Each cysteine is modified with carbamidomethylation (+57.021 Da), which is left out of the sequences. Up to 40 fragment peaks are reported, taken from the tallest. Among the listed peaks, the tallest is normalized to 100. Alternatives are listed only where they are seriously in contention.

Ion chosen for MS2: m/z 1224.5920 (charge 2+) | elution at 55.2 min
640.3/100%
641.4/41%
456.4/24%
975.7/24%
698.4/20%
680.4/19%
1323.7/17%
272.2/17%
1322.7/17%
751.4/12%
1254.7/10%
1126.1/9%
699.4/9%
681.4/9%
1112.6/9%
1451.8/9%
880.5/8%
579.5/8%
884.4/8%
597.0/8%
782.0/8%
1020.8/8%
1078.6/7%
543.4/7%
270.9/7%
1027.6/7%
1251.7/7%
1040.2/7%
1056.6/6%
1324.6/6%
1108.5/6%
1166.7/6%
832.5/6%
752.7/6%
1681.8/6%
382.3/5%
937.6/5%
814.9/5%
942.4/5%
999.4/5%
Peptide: [Gln->pyro-Glu]-QAAQSQTAQTGAPQTADGIPSPSPR, probability 90%
PTMs: cyclisation to pyroglutamate on the N-terminus
Chemical formula: C101H162N32O39
Monoisotopic mass: 2447.1677 Da
Precursor error: +0.7 ppm
Bond coverage: 8 of 24
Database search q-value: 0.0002
Residues whose order the peaks leave open: Q1-Q4, S5-Q6, A8-A12, P13-I19, P22-S23, P24-R25
Fragment assignments:
640.3 → y6
641.4 → y6 13C
456.4 → y4
698.4 → b7
680.4 → b7-18
1323.7 → a14
272.2 → y2
1322.7 → y13
751.4 → b8-18
699.4 → b7 13C
880.5 → b9-17
597.0 → b6
543.4 → y5
1027.6 → a11
1108.5 → b12-18
382.3 → b4

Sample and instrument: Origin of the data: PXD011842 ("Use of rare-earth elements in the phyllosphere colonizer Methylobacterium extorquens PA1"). The biological material was derived from Methylorubrum extorquens PA1. Protease: trypsin. Precursors were fragmented using HCD; instrument: Orbitrap Fusion. The fragment scans are low resolution (about ±0.5 m/z).